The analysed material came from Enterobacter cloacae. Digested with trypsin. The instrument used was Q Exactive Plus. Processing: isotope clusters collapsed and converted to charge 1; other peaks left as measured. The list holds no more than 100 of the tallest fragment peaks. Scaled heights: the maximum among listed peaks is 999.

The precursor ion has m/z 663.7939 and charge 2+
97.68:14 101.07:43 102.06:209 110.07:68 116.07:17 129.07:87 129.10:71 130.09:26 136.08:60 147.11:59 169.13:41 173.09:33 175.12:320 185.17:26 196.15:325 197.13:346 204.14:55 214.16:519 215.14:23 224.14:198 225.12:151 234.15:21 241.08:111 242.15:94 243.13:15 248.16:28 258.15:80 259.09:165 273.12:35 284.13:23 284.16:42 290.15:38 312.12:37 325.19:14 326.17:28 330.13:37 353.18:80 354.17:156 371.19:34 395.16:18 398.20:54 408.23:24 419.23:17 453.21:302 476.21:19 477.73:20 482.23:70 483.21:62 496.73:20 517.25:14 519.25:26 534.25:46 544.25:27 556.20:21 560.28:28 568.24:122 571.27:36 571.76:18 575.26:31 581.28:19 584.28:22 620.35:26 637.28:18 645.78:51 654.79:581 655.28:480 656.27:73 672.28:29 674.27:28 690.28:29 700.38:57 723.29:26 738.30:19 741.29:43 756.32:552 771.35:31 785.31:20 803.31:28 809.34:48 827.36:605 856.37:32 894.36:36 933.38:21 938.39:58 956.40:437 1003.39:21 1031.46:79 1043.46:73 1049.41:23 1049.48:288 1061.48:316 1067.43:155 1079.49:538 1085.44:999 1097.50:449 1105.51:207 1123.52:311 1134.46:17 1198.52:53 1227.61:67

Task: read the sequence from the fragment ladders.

The 2+ precursor ion, m/z 663.7939, has neutral mass 1325.573 Da.

With water plus a proton (19.018) as the starting point, the y ladder from the C-terminus reads:
y1 175.12: +156.10 = R
y2 290.15: +115.03 = D
y3 453.21: +163.06 = Y
y4 568.24: +115.03 = D
y5 655.28: +87.04 = S
y6 756.32: +101.04 = T
y7 827.36: +71.04 = A
y8 956.40: +129.04 = E
y9 1085.44: +129.04 = E
y10 1198.52: +113.08 = L/I
MH+ - last y ion: 128.06 = Q

b series, reading in from the N-terminus, initial value a proton (1.007):
b2 242.15: +241.14 = tentatively L/I + Q, order unknown
b3 371.19: +129.04 = E
b5 571.27: +200.08 = tentatively A + E, order unknown

The sequence assigned to this spectrum is QIEEATSDYDR, and its computed mass is 1325.574 Da. Telling L from I takes more than these masses.

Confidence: near certain
Ions assigned: 101.07: a1+, 102.06: immonium E, 136.08: immonium Y, 173.09: int AT, 175.12: y1+, 214.16: a2+, 215.14: int IE-CO, 224.14: b2-H2O+, 225.12: b2-NH3+, 241.08: int EE-H2O, 242.15: b2+, 243.13: int IE, 259.09: int EE, 273.12: y2-NH3+, 290.15: y2+, 312.12: int EEA-H2O, 330.13: int EEA, 353.18: b3-H2O+, 354.17: b3-NH3+, 371.19: b3+, 453.21: y3+, 482.23: b4-H2O+, 483.21: b4-NH3+, 568.24: y4+, 571.27: b5+, 654.79: p-H2O++, 655.28: y5+, 738.30: y6-H2O+, 756.32: y6+, 809.34: y7-H2O+, 827.36: y7+, 856.37: b8-H2O+, 938.39: y8-H2O+, 956.40: y8+, 1067.43: y9-H2O+, 1085.44: y9+, 1134.46: b10-H2O+, 1198.52: y10+